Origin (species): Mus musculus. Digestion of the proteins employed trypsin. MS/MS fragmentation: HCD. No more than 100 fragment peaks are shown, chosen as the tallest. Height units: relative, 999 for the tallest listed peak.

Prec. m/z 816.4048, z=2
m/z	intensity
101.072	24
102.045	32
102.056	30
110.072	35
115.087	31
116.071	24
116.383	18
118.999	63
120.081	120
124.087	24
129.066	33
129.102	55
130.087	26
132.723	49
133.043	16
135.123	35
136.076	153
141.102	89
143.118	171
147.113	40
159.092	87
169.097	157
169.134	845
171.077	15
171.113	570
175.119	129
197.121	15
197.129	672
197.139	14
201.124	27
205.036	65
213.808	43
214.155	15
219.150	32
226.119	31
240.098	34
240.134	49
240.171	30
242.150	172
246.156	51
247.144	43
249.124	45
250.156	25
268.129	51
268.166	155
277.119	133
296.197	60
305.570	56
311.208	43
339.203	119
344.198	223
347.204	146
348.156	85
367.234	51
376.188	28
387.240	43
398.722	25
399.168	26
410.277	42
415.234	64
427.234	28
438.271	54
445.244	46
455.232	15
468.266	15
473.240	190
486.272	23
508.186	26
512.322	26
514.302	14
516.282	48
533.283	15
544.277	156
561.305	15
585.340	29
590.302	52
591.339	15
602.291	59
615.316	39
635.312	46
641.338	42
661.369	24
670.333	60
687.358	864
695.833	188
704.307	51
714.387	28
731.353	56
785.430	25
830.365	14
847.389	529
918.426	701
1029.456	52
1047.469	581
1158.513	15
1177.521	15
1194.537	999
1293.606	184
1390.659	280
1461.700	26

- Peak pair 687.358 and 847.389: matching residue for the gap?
  For a gap of 160.031, the match is cysteine (C) with carbamidomethylation, with residue mass 160.031.

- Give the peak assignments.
  y1 +R at 175.119, y2 +A at 246.156, y3 +T at 347.204, y4 +W at 533.283, y5 +G at 590.302, y6 +P at 687.358, y7 +C(cam) at 847.389, y8 +A at 918.426, y9 +E at 1047.469, y10 +F at 1194.537, y11 +V at 1293.606, y12 +P at 1390.659, y12 2+ at 695.833, y13 +A at 1461.700, y13 2+ at 731.353, b2 +VA at 171.113, b3 +A at 242.150, b4 +P at 339.203, b5 +V at 438.271, b6 +F at 585.340, b7 +E at 714.387, y6-NH3 at 670.333, y7-NH3 at 830.365, y9-H2O at 1029.456, y10-NH3 at 1177.521, a2 at 143.118, a3 at 214.155, a4 at 311.208, a5 at 410.277, int(AP-CO) at 141.102, int(AP) at 169.097, int(PV-CO) at 169.134, int(PV) at 197.129, int(VF-CO) at 219.150, int(AAP) at 240.134, int(VF) at 247.144, int(FE-CO) at 249.124, int(APV) at 268.166, int(FE) at 277.119, int(PVF) at 344.198, int(FEA) at 348.156, int(VFE) at 376.188, int(APVF) at 415.234, int(PVFE) at 473.240, int(FEAC(cam)) at 508.186, int(PVFEA) at 544.277, int(PVFEAC(cam)) at 704.307, Imm-E at 102.056, Imm-F at 120.081, Imm-C(cam) at 133.043, Imm-W at 159.092

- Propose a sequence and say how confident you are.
  VAAPVFEAC(cam)PGWTAR
Assignment confidence: 0.99
Other contenders: none

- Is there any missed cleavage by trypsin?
  No.

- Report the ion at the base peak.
  The peak at m/z 1194.537 is y10: the last 10 residues (FEACPGWTAR), charge 1+.

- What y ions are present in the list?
  y1, y2, y3, y4, y5, y6, y7, y8, y9, y10, y11, y12 and y13.